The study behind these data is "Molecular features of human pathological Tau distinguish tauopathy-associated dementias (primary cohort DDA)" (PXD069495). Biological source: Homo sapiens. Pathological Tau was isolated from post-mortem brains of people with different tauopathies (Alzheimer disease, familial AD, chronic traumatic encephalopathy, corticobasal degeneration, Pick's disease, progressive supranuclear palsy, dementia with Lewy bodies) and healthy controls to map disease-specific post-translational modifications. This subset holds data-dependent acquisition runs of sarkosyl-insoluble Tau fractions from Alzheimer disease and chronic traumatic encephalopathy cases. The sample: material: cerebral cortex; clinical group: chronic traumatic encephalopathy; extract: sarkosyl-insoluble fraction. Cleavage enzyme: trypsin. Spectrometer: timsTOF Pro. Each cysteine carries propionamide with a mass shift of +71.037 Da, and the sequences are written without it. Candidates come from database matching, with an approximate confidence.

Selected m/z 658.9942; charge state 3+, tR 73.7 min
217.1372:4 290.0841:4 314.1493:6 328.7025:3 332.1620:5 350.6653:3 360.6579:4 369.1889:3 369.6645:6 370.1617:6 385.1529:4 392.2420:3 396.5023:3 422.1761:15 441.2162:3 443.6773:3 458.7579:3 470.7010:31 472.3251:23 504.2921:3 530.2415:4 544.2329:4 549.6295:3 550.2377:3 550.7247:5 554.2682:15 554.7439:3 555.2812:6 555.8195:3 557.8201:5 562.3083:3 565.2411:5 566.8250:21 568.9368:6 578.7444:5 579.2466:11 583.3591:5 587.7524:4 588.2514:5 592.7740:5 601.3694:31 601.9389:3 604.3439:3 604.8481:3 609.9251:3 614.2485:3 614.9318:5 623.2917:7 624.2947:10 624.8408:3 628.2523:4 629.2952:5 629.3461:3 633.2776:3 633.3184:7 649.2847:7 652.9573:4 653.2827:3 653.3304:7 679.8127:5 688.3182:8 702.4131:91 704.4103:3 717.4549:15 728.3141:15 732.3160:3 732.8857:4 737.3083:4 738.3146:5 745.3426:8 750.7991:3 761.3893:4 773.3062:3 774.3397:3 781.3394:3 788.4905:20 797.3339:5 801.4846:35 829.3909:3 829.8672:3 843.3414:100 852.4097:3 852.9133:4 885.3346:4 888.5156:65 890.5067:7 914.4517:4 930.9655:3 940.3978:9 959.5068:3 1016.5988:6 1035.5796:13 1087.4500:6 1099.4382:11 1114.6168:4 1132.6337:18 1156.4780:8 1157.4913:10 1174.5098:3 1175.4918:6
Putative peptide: (+27.99)-RPSANCDPFSVTEALIR
Conf.: tentative, 45%
Lower-ranked matches: RPS(+27.99)ANCDPFSVTEALIR [doubtful, 35%]
Too few site-determining ions to place the modification firmly.
Fragment annotation, assuming the first:
314.15 int PFS-H2O
332.16 int PFS
369.19 b3
392.24 y7-H2O++
422.18 b7++
470.70 b8++
472.33 y4
544.23 b9++
554.27 b5
557.82 y10-H2O++
566.83 y10++
578.74 b10-H2O++
579.25 b10-NH3++
583.36 y5-H2O
587.75 b10++
601.37 y5
653.33 prec-NH3+++
702.41 y6
728.31 b6
801.48 y7
843.34 b7
888.52 y8
940.40 b8
1035.58 y9
1087.45 b9
1114.62 y10-H2O
1132.63 y10
1156.48 b10-H2O
1157.49 b10-H2O isotope
1174.51 b10